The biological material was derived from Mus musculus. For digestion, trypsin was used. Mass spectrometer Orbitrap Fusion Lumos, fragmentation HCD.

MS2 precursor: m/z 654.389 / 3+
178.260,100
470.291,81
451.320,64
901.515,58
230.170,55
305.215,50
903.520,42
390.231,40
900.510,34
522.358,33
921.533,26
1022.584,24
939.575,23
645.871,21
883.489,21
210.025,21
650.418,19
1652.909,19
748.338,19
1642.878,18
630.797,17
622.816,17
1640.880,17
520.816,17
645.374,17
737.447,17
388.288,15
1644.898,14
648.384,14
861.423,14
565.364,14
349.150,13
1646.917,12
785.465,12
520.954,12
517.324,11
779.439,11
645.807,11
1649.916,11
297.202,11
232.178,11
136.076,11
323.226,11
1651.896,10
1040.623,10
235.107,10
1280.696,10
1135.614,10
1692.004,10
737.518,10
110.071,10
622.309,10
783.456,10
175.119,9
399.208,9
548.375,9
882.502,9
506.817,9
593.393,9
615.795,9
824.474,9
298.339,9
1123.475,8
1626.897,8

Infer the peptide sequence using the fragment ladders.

Converting the precursor at m/z 654.389 (3+) to neutral mass gives 1960.145 Da.

y series, C-terminal end first, starting from the mass of water plus a proton (19.018):
y1 451.320: +432.302 = K(+304.21)
y2 522.358: +71.038 = A
y3 593.393: +71.035 = A
y4 650.418: +57.025 = G
y5 737.447: +87.029 = S
y6 824.474: +87.027 = S
y7 921.533: +97.059 = P
y8 1022.584: +101.051 = T
From the last y ion up to MH+: 938.57 = an open gap

b ions: N-terminus first, starting mass one proton (1.007):
b1 737.518: +736.511 = K(+304.21) with the terminal +304.21
b3 939.575: +202.057 = a gap that fits D + S (order open)
b4 1040.623: +101.048 = T

Sequence with mass gaps: [+304.2071]-K[+304.2071][202.057 Da]TPSSGAAK[+304.2071].

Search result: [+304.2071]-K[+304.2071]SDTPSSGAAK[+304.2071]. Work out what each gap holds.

202.057 Da is SD, whose residues add up to 202.059.
Peptide mass: 1960.141 Da (calculated).

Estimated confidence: near certain
Peak annotations: 451.320 -> y1, 522.358 -> y2, 593.393 -> y3, 297.202 -> y3 2+, 650.418 -> y4, 737.447 -> y5, 824.474 -> y6, 921.533 -> y7, 1022.584 -> y8, 737.518 -> b1, 939.575 -> b3, 470.291 -> b3 2+, 1040.623 -> b4, 520.816 -> b4 2+, 903.520 -> y7-H2O, 648.384 -> precursor-H2O 3+, 305.215 -> intact tag